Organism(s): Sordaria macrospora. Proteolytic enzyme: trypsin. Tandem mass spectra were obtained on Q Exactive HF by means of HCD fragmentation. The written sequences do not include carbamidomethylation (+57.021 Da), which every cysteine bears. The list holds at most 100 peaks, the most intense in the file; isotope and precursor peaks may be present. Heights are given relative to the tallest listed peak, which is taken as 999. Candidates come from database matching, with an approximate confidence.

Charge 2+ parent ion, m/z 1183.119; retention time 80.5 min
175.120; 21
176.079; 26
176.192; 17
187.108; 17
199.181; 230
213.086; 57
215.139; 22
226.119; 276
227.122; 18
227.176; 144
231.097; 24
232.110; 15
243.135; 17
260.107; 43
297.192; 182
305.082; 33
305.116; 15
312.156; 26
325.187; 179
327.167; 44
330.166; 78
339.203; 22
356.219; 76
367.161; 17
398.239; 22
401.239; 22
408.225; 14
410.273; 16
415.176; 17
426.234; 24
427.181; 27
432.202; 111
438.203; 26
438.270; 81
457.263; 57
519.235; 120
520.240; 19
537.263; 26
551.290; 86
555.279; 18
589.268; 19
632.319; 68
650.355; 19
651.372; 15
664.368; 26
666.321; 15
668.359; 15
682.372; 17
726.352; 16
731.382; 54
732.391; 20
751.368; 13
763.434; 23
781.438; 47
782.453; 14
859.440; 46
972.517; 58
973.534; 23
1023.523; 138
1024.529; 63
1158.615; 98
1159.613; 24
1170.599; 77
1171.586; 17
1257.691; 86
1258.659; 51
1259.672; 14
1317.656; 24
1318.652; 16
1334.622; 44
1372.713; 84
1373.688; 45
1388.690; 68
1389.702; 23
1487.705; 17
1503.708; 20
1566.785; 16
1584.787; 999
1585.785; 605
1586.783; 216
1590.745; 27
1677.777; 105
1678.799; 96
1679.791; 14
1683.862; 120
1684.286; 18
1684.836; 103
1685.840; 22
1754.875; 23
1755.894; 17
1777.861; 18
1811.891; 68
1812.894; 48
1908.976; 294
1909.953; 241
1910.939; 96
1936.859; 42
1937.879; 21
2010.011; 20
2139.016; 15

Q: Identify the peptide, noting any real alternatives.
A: LIETPGAVPDDVWLQVLSPCR
Probability: 99%
Runners-up: n/a

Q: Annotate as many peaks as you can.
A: y13 = 1584.787, y13 13C = 1585.785, y17 = 1908.976, int PGA = 226.119, a2 = 199.181, y13 13C2 = 1586.783, int PGAV = 325.187, b2 = 227.176, y4 = 519.235, y14 = 1683.862, y3 = 432.202, y9 = 1158.615, y10 = 1257.691, y11 = 1372.713, b3 = 356.219, y16 = 1811.891, y5 = 632.319, y8 = 972.517, int PD = 213.086, b4 = 457.263, y6 = 731.382, y16 13C = 1812.894, b8 = 781.438, y7 = 859.440, int TPGA = 327.167, int VPDD = 427.181, b7-18 = 664.368, int PGAVPD = 537.263, int VPD = 312.156, int ET = 231.097, y9 13C = 1159.613, y15 = 1754.875, b8-18 = 763.434, int IE-28 = 215.139, y1 = 175.120, y18 = 2010.011, y6 13C = 732.391, y4 13C = 520.240, int PGA 13C = 227.122, y12 = 1487.705, b7 = 682.372, y3-17 = 415.176, int IE = 243.135, y13-18 = 1566.785, y19 = 2139.016

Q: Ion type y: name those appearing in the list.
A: y1, y3, y4, y5, y6, y7, y8, y9, y10, y11, y12, y13, y14, y15, y16, y17, y18 and y19.

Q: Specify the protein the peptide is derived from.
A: 2-isopropylmalate synthase (SMACR_05453, A0A8S8ZLV2), residues 89 to 109.